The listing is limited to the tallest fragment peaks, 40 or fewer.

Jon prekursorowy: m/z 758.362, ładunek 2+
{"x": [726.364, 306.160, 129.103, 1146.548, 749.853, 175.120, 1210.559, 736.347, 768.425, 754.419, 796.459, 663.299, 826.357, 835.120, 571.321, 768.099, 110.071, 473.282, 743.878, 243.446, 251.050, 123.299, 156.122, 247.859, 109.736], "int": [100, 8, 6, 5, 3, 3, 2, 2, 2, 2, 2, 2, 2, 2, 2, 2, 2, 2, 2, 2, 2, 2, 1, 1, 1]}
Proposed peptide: TSVM[Oxidation]RVYPMEMR - 0.90
Theoretical neutral mass: 1514.7044 Da
Intensity explained: 76%
Cleavages seen: 4 of 11
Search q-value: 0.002
Stretches of unproven order: T1-V6, P8-E10
Annotated peaks: 175.120 [y1]; 306.160 [y2]; 663.299 [y5]; 726.364 [prec-CH4SO^2]; 749.853 [prec-NH3^2]; 826.357 [y6]; 1210.559 [b10]

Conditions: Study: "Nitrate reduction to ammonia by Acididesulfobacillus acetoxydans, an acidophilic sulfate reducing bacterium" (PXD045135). The sample under study is from Acididesulfobacillus acetoxydans. Recorded for this sample: strain: DSM 29876; material: cells; medium: anoxic basal medium with glycerol and yeast extract; time: mid-exponential phase; treatment: sulfate as electron acceptor (20 mM sulfate). Proteins were proteolysed with trypsin. Spectra were recorded on Orbitrap Exploris 480 using HCD fragmentation.